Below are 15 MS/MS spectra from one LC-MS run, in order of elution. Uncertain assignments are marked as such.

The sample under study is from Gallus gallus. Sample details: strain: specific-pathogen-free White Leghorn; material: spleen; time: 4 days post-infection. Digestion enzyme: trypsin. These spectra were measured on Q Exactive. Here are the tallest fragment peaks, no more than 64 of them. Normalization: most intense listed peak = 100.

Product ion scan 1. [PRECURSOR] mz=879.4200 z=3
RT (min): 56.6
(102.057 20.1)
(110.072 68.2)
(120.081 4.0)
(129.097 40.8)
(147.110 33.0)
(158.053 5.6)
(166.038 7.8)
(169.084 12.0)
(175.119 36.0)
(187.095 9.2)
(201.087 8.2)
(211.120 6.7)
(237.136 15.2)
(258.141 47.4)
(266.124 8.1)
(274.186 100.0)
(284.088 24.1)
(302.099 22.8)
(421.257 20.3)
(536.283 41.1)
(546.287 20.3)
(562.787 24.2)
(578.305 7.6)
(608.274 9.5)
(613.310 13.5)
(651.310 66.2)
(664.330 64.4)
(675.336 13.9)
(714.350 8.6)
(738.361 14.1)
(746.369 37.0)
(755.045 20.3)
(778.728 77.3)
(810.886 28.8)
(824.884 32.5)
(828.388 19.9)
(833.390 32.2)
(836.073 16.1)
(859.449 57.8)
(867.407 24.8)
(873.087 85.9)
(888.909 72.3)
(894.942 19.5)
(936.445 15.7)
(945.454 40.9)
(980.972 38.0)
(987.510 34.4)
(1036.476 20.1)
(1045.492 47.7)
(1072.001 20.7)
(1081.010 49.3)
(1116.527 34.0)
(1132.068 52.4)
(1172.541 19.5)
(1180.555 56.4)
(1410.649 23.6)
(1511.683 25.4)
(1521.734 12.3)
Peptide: EGDAPEQRPTVTETHQLAEAAEQK as its M+1 isotope, 0.90
Mods: none; Residues the ladder does not order: G2-D3, P5-V11, T12-E13, E22-K24
Peak labels:
- 110.072: imm H
- 201.087: AE internal
- 258.141: y2-NH3
- 266.124: HQ internal
- 284.088: b3-H2O
- 302.099: b3
- 546.287: y5
- 562.787: y10++
- 613.310: y11++
- 675.336: y6
- 746.369: y7
- 778.728: y21+++
- 824.884: b15++
- 836.073: y23+++
- 859.449: y8
- 873.087: parent-H2O+++
- 888.909: b16++
- 936.445: b17-H2O++
- 945.454: b17++
- 980.972: b18++
- 987.510: y9
- 1036.476: b19-H2O++
- 1045.492: b19++
- 1072.001: b20-H2O++
- 1081.010: b20++
- 1116.527: b21++
- 1132.068: y20++
- 1172.541: b22-NH3++
- 1180.555: b11
- 1410.649: b13
- 1511.683: b14

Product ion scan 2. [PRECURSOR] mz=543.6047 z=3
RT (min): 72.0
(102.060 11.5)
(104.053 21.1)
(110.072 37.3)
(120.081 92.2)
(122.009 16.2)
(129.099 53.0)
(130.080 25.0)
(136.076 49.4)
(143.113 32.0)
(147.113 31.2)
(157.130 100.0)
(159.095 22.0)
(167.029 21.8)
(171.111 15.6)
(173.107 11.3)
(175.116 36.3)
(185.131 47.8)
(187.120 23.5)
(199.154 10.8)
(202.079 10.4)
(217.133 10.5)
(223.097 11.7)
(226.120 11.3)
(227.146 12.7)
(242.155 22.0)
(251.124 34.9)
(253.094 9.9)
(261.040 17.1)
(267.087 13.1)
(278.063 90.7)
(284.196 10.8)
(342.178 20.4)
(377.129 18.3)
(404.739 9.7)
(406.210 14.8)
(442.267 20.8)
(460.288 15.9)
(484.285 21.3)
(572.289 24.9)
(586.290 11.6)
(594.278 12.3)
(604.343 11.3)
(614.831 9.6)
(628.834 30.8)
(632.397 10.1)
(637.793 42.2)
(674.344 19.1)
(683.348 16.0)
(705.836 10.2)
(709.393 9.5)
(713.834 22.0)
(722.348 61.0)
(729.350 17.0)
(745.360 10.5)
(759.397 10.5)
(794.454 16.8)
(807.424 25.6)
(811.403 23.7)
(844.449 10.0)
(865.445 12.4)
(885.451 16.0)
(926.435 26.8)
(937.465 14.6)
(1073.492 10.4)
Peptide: AIGISNFN[+0.9840]HEQIER, 0.98
Mods: deamidation on N8; Precursor error: -1.9 ppm; Residues the ladder does not order: A1-I2, G3-I4, E10-E13
Peak labels:
- 110.072: imm H
- 120.081: imm F
- 175.116: y1
- 185.131: b2
- 284.196: IGI internal
- 406.210: y6++
- 442.267: b5
- 594.278: y9++
- 637.793: y10++
- 674.344: y5
- 713.834: y12-H2O++
- 811.403: y6
- 926.435: y7
- 937.465: b9-H2O
- 1073.492: y8

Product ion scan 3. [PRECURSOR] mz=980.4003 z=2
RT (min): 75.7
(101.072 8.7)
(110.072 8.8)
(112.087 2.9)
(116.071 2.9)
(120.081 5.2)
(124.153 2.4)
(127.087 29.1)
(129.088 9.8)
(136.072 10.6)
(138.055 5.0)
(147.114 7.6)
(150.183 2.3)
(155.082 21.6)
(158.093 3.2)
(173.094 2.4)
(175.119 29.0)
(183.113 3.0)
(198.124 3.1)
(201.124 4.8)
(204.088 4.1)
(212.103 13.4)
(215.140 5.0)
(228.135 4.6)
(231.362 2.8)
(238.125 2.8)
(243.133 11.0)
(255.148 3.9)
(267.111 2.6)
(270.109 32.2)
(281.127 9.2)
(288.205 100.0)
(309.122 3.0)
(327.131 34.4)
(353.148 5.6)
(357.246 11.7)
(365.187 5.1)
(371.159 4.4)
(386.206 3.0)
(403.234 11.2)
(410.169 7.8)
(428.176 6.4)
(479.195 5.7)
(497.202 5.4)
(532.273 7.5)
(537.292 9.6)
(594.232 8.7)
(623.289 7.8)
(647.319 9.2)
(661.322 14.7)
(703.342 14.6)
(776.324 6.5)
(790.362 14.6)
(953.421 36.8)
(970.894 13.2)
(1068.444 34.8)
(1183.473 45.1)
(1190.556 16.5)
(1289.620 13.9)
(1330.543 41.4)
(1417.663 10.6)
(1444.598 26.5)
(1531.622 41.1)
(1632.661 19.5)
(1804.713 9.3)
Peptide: GPGDTSNFDDYEEEDIR as its M+1 isotope, 0.99
Mods: none; Organism: Gallus gallus; Residues the ladder does not order: G1-P2
Peak labels:
- 112.087: imm R-NH3
- 120.081: imm F
- 127.087: a2
- 155.082: b2
- 158.093: y1-NH3
- 175.119: y1
- 212.103: b3
- 270.109: PGD internal
- 288.205: y2
- 309.122: b4-H2O
- 327.131: b4
- 371.159: PGDT internal
- 386.206: y3-NH3
- 403.234: y3
- 410.169: b5-H2O
- 428.176: b5
- 497.202: b6-H2O
- 532.273: y4
- 661.322: y5
- 776.324: b8
- 790.362: y6
- 953.421: y7
- 970.894: parent-H2O++
- 1068.444: y8
- 1183.473: y9
- 1330.543: y10
- 1444.598: y11
- 1531.622: y12
- 1632.661: y13
- 1804.713: y15

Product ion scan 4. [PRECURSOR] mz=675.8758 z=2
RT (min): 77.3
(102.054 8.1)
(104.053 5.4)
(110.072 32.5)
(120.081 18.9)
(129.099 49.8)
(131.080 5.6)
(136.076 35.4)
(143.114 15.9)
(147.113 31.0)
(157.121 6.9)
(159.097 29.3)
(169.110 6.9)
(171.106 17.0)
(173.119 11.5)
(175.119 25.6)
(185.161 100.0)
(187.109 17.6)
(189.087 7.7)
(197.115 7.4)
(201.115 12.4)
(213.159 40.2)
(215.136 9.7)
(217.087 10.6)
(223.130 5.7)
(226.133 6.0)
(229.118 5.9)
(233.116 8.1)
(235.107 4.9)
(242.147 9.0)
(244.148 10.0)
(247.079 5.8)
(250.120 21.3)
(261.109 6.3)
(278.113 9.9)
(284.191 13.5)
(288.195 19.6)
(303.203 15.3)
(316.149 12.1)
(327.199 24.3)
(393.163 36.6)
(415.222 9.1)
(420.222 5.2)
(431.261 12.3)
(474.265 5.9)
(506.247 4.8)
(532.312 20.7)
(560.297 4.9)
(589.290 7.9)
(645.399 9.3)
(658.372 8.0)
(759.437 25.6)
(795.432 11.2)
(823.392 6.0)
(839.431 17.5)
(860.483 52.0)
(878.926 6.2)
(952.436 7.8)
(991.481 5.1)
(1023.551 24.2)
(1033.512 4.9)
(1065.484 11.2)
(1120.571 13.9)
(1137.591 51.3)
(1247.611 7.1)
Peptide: LVNYTNLTQGVK as its M+1 isotope, 0.99
Mods: none; Organism: Gallus gallus; Residues the ladder does not order: L1-V2, G10-V11
Peak labels:
- 136.076: imm Y
- 147.113: y1
- 213.159: b2
- 303.203: y3
- 327.199: b3
- 431.261: y4
- 532.312: y5
- 560.297: y10-H2O++
- 645.399: y6
- 759.437: y7
- 860.483: y8
- 1023.551: y9
- 1120.571: y10-NH3
- 1137.591: y10

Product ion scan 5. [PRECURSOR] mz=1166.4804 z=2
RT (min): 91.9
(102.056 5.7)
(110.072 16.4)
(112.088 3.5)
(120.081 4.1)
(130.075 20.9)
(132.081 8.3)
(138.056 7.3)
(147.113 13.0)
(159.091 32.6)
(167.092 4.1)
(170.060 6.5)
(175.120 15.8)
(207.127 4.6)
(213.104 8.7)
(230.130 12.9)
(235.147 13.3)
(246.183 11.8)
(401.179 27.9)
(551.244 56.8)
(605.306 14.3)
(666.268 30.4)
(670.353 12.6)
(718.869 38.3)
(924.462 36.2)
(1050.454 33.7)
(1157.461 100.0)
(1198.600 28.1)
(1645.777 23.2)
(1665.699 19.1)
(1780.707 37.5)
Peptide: REDEEESLNEVGYDDIGGC[+45.9877]R as its M+1 isotope, 0.60
Peak labels:
- 102.056: imm E
- 112.088: imm R-NH3
- 175.120: y1
- 401.179: b3
- 551.244: y5
- 666.268: y6
- 1157.461: parent-NH3++
- 1665.699: b14
- 1780.707: b15

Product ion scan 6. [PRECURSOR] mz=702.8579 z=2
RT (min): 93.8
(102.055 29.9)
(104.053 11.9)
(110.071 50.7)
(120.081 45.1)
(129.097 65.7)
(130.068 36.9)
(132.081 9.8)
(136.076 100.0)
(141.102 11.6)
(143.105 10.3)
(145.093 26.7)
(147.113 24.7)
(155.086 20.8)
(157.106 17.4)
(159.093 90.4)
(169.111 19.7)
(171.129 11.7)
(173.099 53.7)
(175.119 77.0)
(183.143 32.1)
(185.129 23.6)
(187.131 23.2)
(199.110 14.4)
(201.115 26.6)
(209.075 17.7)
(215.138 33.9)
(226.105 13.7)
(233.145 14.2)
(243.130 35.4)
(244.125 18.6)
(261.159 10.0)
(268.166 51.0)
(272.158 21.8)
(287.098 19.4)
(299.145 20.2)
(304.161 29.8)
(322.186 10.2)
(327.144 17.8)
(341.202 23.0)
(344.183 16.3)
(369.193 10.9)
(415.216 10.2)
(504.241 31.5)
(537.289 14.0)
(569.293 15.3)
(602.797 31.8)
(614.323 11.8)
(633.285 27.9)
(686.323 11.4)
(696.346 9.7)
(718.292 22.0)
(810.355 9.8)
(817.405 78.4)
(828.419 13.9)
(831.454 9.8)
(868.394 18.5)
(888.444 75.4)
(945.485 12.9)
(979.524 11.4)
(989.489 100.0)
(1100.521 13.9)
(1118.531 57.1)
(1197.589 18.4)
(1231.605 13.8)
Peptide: ATLETAIAEAEER as its M+1 isotope, 0.99
Mods: none; Organism: Gallus gallus; Residues the ladder does not order: A1-T2, I7-A8, A10-E11
Peak labels:
- 102.055: imm E
- 157.106: y1-H2O
- 175.119: y1
- 268.166: b3-H2O
- 304.161: y2
- 344.183: TLE internal
- 415.216: b4
- 504.241: y4
- 569.293: b6-H2O
- 633.285: y5
- 817.405: y7
- 888.444: y8
- 989.489: y9
- 1100.521: y10-H2O
- 1118.531: y10
- 1231.605: y11

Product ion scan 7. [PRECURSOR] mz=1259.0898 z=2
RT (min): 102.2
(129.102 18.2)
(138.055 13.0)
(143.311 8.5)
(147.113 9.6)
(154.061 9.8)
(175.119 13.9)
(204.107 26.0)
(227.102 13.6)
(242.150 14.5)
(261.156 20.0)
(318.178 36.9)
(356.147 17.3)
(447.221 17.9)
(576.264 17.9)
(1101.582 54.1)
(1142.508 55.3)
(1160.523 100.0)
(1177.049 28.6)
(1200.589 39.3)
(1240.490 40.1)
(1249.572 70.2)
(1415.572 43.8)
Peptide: YPEELSLLRPPEEEEEEEGGGK as its M+1 isotope, 0.90
Mods: none; Organism: Gallus gallus; Residues the ladder does not order: P2-R9, P10-E16
Peak labels:
- 129.102: y1-H2O
- 147.113: y1
- 227.102: PE internal
- 261.156: y3
- 318.178: y4
- 356.147: PEE internal
- 447.221: y5
- 576.264: y6
- 1101.582: b9
- 1177.049: y21++
- 1249.572: parent-H2O++
- 1415.572: y13

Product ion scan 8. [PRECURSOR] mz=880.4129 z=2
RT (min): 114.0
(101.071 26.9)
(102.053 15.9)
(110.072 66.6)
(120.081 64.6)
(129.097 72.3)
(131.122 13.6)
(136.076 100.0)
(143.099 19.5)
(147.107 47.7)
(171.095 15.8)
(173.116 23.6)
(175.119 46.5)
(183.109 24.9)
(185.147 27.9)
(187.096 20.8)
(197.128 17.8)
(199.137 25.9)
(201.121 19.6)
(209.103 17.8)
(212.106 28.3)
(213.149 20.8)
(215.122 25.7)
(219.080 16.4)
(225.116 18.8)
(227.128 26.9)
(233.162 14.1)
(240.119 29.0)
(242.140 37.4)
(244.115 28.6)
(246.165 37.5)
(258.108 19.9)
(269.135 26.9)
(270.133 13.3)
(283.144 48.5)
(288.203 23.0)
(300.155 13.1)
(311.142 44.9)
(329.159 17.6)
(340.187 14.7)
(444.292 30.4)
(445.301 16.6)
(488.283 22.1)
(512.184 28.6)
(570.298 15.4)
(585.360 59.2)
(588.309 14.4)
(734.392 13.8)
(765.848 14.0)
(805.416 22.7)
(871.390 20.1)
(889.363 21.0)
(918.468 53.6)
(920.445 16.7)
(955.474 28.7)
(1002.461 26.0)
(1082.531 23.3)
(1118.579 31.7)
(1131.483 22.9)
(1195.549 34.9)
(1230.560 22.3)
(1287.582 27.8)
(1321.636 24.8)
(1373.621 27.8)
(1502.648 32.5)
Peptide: KQELEEIC[+45.9877]HDLEAR as its M+1 isotope, 0.80
Peak labels:
- 101.071: imm Q
- 110.072: imm H
- 175.119: y1
- 488.283: y4
- 871.390: parent-NH3++
- 889.363: y7
- 1002.461: y8
- 1131.483: y9
- 1373.621: y11
- 1502.648: y12

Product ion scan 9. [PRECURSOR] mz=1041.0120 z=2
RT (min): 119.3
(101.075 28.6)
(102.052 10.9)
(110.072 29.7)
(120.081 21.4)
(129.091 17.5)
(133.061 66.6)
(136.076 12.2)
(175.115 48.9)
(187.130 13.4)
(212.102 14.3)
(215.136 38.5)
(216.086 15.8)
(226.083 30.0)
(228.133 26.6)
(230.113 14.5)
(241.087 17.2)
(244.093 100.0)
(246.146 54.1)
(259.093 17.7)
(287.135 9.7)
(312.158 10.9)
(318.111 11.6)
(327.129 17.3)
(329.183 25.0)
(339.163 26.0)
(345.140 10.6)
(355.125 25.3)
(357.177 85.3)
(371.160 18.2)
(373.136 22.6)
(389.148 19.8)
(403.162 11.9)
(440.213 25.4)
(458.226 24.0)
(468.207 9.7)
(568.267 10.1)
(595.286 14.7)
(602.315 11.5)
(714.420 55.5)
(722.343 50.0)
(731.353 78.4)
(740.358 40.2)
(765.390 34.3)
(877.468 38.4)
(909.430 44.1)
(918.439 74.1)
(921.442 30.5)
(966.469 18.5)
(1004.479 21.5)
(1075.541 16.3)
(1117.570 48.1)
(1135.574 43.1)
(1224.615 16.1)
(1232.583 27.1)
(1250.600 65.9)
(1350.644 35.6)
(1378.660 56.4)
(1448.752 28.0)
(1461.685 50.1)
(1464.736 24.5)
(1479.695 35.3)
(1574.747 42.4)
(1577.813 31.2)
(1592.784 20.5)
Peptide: EENLGLHQTLDQTLNELN, 0.99
Mods: none; Precursor error: +1.0 ppm; Organism: Gallus gallus; Residues the ladder does not order: L4-Q8, T9-L10, N15-E16
Peak labels:
- 110.072: imm H
- 133.061: y1
- 212.102: QT-H2O internal
- 226.083: EN-H2O internal
- 228.133: y2-H2O
- 230.113: QT internal
- 244.093: EN internal
- 246.146: y2
- 259.093: b2
- 329.183: TLN internal
- 345.140: a3
- 355.125: b3-H2O
- 357.177: y3-H2O
- 373.136: b3
- 458.226: QTLD internal
- 468.207: b4-H2O
- 602.315: y5
- 731.353: b13-H2O++
- 740.358: b13++
- 909.430: b16-H2O++
- 918.439: b16++
- 921.442: b8
- 966.469: b17-NH3++
- 1004.479: b9-H2O
- 1117.570: b10-H2O
- 1135.574: b10
- 1232.583: b11-H2O
- 1250.600: b11
- 1378.660: b12
- 1461.685: b13-H2O
- 1479.695: b13
- 1592.784: b14

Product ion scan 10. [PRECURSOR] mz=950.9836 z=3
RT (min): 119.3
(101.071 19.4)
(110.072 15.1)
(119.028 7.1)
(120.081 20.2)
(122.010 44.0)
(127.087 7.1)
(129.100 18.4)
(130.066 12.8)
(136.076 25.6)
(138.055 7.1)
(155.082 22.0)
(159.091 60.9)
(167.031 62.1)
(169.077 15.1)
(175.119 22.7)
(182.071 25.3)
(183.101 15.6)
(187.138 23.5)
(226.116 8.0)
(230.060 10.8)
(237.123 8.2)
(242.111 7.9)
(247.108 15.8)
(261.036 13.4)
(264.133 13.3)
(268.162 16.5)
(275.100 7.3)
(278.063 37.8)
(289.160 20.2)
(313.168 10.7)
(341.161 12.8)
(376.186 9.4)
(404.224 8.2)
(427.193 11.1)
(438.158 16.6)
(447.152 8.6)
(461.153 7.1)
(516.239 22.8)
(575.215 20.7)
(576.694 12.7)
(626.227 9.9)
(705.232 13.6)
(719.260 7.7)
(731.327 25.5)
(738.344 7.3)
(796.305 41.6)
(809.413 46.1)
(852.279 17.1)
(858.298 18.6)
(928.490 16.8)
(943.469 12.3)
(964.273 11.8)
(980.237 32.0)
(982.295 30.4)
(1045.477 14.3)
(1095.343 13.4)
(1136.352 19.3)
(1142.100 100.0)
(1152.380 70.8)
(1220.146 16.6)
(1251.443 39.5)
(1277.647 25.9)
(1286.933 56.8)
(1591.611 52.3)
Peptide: C[+45.9877]QPGSGQC[+45.9877]EC[+45.9877]QPGWVGDQC[+45.9877]QHC[+45.9877]GGR as its M+1 isotope, 0.98
Mods: methylthio (MMTS) blocking on C1, methylthio (MMTS) blocking on C8, methylthio (MMTS) blocking on C10, methylthio (MMTS) blocking on C19 and methylthio (MMTS) blocking on C22; Organism: Gallus gallus; Residues the ladder does not order: C1-Q2, P3-E9, C10-Q11, P12-G13, D17-Q18, C19-Q20
Peak labels:
- 101.071: imm Q
- 110.072: imm H
- 122.010: a1
- 127.087: PG-CO internal
- 155.082: PG internal
- 159.091: imm W
- 175.119: y1
- 261.036: b2-NH3
- 278.063: b2
- 289.160: y3
- 341.161: PGW internal
- 427.193: PGSGQ internal
- 438.158: y4
- 575.215: y5
- 576.694: y10++
- 626.227: y11++
- 719.260: y12++
- 796.305: y14++
- 852.279: y7
- 858.298: y23+++
- 964.273: b9-H2O
- 982.295: b9
- 1095.343: y9
- 1152.380: y10
- 1251.443: y11
- 1286.933: y23++
- 1591.611: y14

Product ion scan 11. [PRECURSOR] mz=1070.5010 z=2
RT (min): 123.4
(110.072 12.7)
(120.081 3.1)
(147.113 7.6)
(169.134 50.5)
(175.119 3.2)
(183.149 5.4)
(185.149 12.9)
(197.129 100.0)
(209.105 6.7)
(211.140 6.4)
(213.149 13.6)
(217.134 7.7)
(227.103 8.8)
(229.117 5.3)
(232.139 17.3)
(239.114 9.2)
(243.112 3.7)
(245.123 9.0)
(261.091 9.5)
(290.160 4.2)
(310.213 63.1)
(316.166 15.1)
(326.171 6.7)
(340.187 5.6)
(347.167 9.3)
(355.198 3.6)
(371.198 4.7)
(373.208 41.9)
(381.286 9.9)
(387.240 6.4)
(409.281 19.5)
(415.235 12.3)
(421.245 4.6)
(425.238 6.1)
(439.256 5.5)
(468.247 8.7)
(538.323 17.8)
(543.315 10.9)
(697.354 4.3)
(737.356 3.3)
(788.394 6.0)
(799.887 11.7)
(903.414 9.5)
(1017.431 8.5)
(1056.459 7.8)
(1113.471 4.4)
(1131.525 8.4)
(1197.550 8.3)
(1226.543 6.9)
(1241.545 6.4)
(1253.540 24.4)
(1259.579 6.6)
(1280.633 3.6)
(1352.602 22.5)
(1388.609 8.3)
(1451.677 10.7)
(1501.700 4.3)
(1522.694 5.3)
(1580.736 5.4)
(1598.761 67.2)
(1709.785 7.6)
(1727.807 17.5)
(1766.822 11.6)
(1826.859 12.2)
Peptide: EMIPFAVVGSDQEYQVN[+0.9840]GR, 0.80
Peak labels:
- 120.081: imm F
- 175.119: y1
- 232.139: y2
- 261.091: b2
- 347.167: y3
- 737.356: y6
- 788.394: b7
- 1253.540: y11
- 1352.602: y12
- 1451.677: y13
- 1522.694: y14
- 1766.822: y16

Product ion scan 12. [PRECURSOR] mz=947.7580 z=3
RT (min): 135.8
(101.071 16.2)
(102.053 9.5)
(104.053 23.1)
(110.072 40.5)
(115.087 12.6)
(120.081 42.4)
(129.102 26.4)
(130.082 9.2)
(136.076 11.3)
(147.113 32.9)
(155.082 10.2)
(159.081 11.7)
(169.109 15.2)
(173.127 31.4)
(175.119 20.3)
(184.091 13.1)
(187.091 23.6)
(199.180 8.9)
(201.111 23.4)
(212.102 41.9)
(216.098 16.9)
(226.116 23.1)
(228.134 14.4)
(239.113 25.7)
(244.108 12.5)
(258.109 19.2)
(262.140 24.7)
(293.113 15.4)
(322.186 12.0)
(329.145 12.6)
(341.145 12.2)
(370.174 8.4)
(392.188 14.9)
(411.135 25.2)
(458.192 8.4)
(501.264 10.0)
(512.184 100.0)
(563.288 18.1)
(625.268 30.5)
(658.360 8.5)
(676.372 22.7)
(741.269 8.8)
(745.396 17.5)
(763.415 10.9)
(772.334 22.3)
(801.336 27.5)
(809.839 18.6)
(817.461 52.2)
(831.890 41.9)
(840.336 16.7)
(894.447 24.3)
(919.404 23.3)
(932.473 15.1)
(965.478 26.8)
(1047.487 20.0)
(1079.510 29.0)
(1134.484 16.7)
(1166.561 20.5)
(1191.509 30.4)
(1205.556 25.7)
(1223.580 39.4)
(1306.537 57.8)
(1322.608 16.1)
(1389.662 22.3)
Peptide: HTGPGLLSMANSGPNTN[+0.9840]GSQFFITC[+45.9877]DK, 0.90
Mods: deamidation on N17 and methylthio (MMTS) blocking on C25; Precursor error: -1.6 ppm; Organism: Gallus gallus; Residues the ladder does not order: H1-T2, G3-L6, P14-T16, S19-Q20
Peak labels:
- 101.071: imm Q
- 104.053: imm M
- 110.072: imm H
- 120.081: imm F
- 129.102: y1-H2O
- 147.113: y1
- 155.082: GP internal
- 212.102: PN internal
- 216.098: NT internal
- 239.113: b2
- 262.140: y2
- 370.174: GPNT internal
- 411.135: y3
- 512.184: y4
- 563.288: b6
- 625.268: y5
- 658.360: b7-H2O
- 676.372: b7
- 745.396: b8-H2O
- 763.415: b8
- 772.334: y6
- 801.336: y14-NH3++
- 809.839: y14++
- 894.447: b9
- 919.404: y7
- 965.478: b10
- 1079.510: b11
- 1134.484: y9
- 1166.561: b12
- 1191.509: y10
- 1205.556: b13-H2O
- 1223.580: b13
- 1306.537: y11

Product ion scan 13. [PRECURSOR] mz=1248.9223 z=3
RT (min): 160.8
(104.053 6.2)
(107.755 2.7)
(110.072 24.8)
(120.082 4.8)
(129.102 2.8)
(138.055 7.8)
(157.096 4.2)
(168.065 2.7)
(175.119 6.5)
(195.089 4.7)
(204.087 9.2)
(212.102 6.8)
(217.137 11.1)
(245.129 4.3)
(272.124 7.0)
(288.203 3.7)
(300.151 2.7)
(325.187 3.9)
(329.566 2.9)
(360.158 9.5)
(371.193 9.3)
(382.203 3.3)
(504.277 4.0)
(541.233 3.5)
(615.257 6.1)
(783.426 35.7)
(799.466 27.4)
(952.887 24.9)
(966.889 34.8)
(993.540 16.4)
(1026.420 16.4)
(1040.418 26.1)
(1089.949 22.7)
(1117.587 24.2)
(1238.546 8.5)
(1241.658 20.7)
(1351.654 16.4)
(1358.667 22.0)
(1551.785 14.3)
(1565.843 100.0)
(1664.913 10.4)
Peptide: MLDC[+45.9877]GADYLHLDVMDGHFVPNITFGHPVVESLR as its M+1 isotope, 0.90
Mods: methylthio (MMTS) blocking on C4; Organism: Gallus gallus; Residues the ladder does not order: M1-L2, C4-L9, H10-H17, P20-I22, T23-F24, G25-H26, P27-V29, E30-S31
Peak labels:
- 104.053: imm M
- 110.072: imm H
- 120.082: imm F
- 175.119: y1
- 195.089: GH internal
- 212.102: PN internal
- 217.137: a2
- 245.129: b2
- 288.203: y2
- 325.187: PNI internal
- 360.158: b3
- 504.277: y4
- 783.426: y14++
- 799.466: y7
- 966.889: b17++
- 993.540: y9
- 1040.418: b18++
- 1089.949: b19++
- 1241.658: y11
- 1358.667: y24++
- 1565.843: y14
- 1664.913: y15

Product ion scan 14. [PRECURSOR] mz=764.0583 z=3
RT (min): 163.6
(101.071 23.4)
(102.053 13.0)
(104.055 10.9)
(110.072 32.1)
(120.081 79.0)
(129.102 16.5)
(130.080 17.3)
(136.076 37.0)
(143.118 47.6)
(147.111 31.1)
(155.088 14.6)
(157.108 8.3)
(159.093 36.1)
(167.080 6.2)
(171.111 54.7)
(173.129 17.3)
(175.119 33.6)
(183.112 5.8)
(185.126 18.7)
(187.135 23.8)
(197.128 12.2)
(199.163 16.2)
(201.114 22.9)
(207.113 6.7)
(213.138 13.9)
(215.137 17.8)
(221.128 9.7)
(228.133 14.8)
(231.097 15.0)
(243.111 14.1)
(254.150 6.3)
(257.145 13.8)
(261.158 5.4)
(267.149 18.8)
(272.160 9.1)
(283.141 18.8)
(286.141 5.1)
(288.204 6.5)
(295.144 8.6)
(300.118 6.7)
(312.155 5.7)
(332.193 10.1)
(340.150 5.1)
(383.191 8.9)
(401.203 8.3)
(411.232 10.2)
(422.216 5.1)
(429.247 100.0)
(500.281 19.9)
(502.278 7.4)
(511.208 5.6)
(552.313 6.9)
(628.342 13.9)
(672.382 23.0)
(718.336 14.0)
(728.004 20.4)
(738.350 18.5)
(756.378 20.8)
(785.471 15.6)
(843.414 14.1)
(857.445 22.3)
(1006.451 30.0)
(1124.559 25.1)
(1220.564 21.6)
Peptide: AVTESINQLITLC[+45.9877]TQQAPGQK as its M+1 isotope, 0.99
Mods: methylthio (MMTS) blocking on C13; Organism: Gallus gallus; Residues the ladder does not order: A1-V2, S5-Q8, T11-L12, T14-Q15, G19-Q20
Peak labels:
- 101.071: imm Q
- 102.053: imm E
- 129.102: y1-H2O
- 143.118: a2
- 147.111: y1
- 171.111: b2
- 254.150: b3-H2O
- 272.160: b3
- 283.141: PGQ internal
- 332.193: y3
- 383.191: b4-H2O
- 401.203: b4
- 411.232: y4-H2O
- 429.247: y4
- 500.281: y5
- 628.342: y6
- 843.414: b8
- 857.445: y8
- 1006.451: y9
- 1220.564: y11

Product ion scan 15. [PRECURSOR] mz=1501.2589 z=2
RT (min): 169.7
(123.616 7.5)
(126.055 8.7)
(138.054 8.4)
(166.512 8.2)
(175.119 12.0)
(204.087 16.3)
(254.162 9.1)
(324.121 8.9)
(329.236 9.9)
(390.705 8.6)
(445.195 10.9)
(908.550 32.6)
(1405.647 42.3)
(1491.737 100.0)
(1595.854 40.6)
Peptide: RPTVLILDEATSALDGDSDAMLQQWVR as its M+1 isotope, 0.60
Peak labels:
- 175.119: y1
- 254.162: b2
- 908.550: b8
- 1405.647: y12
- 1491.737: parent-H2O++
- 1595.854: b15